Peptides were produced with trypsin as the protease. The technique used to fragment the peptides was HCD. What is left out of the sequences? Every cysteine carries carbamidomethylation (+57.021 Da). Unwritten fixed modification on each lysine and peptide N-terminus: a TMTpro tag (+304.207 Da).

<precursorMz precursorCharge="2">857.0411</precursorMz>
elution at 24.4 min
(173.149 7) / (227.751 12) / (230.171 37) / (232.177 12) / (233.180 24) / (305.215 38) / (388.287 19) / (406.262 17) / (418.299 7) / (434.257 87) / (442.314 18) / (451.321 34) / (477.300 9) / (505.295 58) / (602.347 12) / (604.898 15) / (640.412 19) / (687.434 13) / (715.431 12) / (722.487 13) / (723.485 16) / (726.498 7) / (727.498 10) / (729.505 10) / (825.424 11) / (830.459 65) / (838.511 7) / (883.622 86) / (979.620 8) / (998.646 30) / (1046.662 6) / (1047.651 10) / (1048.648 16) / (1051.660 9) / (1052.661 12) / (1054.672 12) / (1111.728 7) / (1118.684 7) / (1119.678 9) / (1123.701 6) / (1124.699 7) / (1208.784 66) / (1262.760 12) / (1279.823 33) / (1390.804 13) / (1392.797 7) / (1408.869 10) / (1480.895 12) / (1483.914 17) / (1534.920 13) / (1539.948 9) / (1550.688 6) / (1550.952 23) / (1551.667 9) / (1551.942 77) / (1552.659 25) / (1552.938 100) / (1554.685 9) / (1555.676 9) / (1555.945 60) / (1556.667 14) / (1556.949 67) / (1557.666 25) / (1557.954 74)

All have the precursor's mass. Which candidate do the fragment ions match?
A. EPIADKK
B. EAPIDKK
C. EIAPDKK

B, that is, EAPIDKK. Count of matched b and y ions: 9 for A, 14 for B and 9 for C.

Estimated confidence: 99%
Fragment ions:
b1: 434.257
y2: 883.622
y5: 1208.784
b5: 830.459
b2: 505.295
cleaved tag: 305.215
y1: 451.321
y6: 1279.823
y3: 998.646
y6^2: 640.412
a1: 406.262
y5^2: 604.898
a4: 687.434
b4: 715.431
b3: 602.347
b6: 1262.760
a2: 477.300
y4: 1111.728